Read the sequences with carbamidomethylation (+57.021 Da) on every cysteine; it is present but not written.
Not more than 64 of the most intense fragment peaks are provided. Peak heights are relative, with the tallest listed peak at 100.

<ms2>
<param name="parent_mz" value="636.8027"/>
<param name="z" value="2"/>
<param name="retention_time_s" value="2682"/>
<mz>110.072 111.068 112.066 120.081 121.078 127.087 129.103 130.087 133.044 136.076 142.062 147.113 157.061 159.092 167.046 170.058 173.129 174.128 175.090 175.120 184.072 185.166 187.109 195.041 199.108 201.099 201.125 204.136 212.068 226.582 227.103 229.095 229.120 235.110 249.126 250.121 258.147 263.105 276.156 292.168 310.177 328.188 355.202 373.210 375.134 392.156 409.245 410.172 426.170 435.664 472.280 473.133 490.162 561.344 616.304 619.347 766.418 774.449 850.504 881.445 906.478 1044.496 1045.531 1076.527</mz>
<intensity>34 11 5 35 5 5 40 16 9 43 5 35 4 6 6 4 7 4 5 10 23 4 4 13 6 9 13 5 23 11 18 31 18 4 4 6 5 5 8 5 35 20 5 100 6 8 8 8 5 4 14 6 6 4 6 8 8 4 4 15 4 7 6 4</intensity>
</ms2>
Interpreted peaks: 373.210 (y3), 136.076 (imm(Y)), 129.103 (y1-H2O), 120.081 (imm(F)), 310.177 (y5^2), 147.113 (y1), 229.095 (b2), 212.068 (b2-NH3), 227.103 (int PE), 130.087 (y1-NH3), 881.445 (y7), 472.280 (y4), 201.099 (a2), 276.156 (y2), 766.418 (y6), 410.172 (int DFF), 392.156 (b3), 619.347 (y5), 375.134 (b3-NH3), 199.108 (int PE-CO), 490.162 (b4-NH3), 426.170 (int YDF), 355.202 (y3-H2O), 263.105 (int DF), 258.147 (y2-H2O), 235.110 (int DF-CO)
First choice: NNYDFFVPEK
Estimated confidence: confident, 99%
PTMs: none
Formula: C60H81N13O18
Intensity explained: 62%
Backbone bonds with an ion: 8 of 9
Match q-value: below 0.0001
Neutral mass: 1271.591 Da
Order taken from the database: none

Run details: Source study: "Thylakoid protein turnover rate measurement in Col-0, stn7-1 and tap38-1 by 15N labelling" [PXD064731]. Sample: Arabidopsis thaliana. Experimental condition: strain: Col-0; genotype: wild type; treatment: 15N metabolic labelling. Enzymatic digestion was performed using trypsin. Peptides were fragmented with HCD and the spectra were recorded on Orbitrap Exploris 240.